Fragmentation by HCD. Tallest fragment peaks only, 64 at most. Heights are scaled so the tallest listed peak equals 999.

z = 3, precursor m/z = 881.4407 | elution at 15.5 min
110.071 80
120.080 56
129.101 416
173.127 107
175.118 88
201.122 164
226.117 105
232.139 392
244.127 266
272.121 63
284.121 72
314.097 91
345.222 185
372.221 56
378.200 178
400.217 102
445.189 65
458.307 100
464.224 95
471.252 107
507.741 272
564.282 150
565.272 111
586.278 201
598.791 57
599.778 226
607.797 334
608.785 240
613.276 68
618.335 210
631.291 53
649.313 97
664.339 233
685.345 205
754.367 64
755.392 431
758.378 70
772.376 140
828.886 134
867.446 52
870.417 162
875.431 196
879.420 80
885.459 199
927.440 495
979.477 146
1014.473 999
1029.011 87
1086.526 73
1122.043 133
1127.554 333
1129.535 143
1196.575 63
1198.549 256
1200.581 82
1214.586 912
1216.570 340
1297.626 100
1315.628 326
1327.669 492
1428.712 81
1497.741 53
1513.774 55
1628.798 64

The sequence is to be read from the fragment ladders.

For the precursor at m/z 881.4407 in charge state 3+, the neutral mass is 2641.300 Da.

y ladder (C-terminus first), start = water + proton (19.018):
y1 175.118: +156.100 = R
y2 232.139: +57.021 = G
y3 345.222: +113.083 = L/I
y4 458.307: +113.085 = L/I
y5 618.335: +160.028 = C(+57.02)
y6 755.392: +137.057 = H
y7 870.417: +115.025 = D
y8 927.440: +57.023 = G
y9 1014.473: +87.033 = S
y10 1127.554: +113.081 = L/I
y11 1214.586: +87.032 = S
y12 1327.669: +113.083 = L/I
y14 1513.774: +186.105 = a gap consistent with S + V
y15 1628.798: +115.024 = D
Remaining mass between the last y ion and MH+: 1013.51 = a gap of unknown composition

Reading the b ions from the N-terminus, with a proton (1.007) as the start:
b2 244.127: +243.120 = a gap consistent with D + K, or G + W, or R + S
b? 400.217: +156.090 = a gap consistent with R, or G + V
b? 471.252: +71.035 = A
b? 586.278: +115.026 = D
b? 685.345: +99.067 = V
b? 772.376: +87.031 = S
b? 885.459: +113.083 = L/I
b? 1129.535: +244.076 = a gap consistent with D + E, or M(+15.99) + P
b? 1216.570: +87.035 = S
b? 1315.628: +99.058 = V
b? 1428.712: +113.084 = L/I

Given the precursor mass, the b ion at 885.459 and the y ion at 1628.798 break bonds that are 129.06 apart: E

Sequence with mass gaps: <243.120><156.090>ADVSLEDSVLSLSGDHC[Carbamidomethyl]LLGR. Any L could be I.

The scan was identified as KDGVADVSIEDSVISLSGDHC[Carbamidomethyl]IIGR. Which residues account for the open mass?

243.120 Da is KD, whose residues add up to 243.122.
156.090 Da is GV, whose residues add up to 156.090.
Calculated mass 2641.302 Da; observed 2641.300 Da.

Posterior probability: 99%
Matched peaks:
y(9) 1014.47
y(11) 1214.59
y(8) 927.44
y(12) 1327.67
y(6) 755.39
y(2) 232.14
b(12) 1216.57
y(11) 2+ 607.80
y(10) 1127.55
b(13) 1315.63
y(9) 2+ 507.74
b(2) 244.13
b(12)-H2O 1198.55
b(12) 2+ 608.79
y(12) 2+ 664.34
b(12)-H2O 2+ 599.78
y(5) 618.34
b(7) 685.35
b(6) 586.28
b(9) 885.46
precursor-H2O 3+ 875.43
y(3) 345.22
y(6) 2+ 378.20
internal SI 201.12
y(7) 870.42
y(10) 2+ 564.28
y(18) 2+ 979.48
b(11) 1129.54
b(8) 772.38
y(21) 2+ 1122.04
b(11) 2+ 565.27
internal SI-CO 173.13
b(5) 471.25
b(2)-H2O 226.12
b(4) 400.22
y(4) 458.31
b(13)-H2O 1297.63
b(13)-H2O 2+ 649.31
y(8) 2+ 464.22
y(1) 175.12
y(19) 2+ 1029.01
b(14) 1428.71
H immonium 110.07
y(16) 2+ 879.42
y(20) 2+ 1086.53
b(3)-NH3 284.12
b(15) 2+ 758.38
internal SIED 445.19
b(8)-H2O 754.37
y(15) 1628.80
y(11)-H2O 1196.58
internal DGV 272.12
y(11)-H2O 2+ 598.79
a(4) 372.22
y(14) 1513.77
b(15)-H2O 1497.74
b(9)-H2O 867.45